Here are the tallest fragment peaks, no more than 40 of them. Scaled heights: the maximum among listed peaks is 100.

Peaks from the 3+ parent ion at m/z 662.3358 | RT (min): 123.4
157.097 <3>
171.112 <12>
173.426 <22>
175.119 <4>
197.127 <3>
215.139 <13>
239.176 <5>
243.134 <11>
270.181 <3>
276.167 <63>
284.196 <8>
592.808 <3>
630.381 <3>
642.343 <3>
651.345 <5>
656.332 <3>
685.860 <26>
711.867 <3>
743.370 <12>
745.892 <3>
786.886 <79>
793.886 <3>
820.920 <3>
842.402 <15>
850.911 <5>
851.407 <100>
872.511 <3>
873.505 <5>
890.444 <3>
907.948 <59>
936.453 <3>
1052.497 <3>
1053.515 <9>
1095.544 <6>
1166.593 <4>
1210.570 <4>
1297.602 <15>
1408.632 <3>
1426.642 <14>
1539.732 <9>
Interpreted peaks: 171.112 [b2], 175.119 [y1], 215.139 [int LE-28], 243.134 [int LE], 276.167 [y2], 284.196 [b3], 592.808 [y9^2+], 642.343 [y10^2+], 651.345 [y5], 656.332 [precursor-18^3+], 685.860 [y11^2+], 743.370 [y12^2+], 786.886 [y13^2+], 842.402 [y14-18^2+], 851.407 [y14^2+], 907.948 [y15^2+], 1166.593 [y9-18]
Peptide call: GLLESDSVVYRDLFDTR [99%]
Formula: C87H137N23O30
Calculated mass: 1983.9902 Da
Matched intensity: 76%
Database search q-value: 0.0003
Species: [Clostridium] asparagiforme
Measured neutral mass: 1983.986 Da

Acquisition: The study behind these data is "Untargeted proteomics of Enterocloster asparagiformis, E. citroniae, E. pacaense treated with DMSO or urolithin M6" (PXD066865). Experimental condition: material: cell lysate; treatment: vehicle (DMSO); time: 4 h. The protease here was trypsin. Spectra were acquired on Orbitrap Fusion.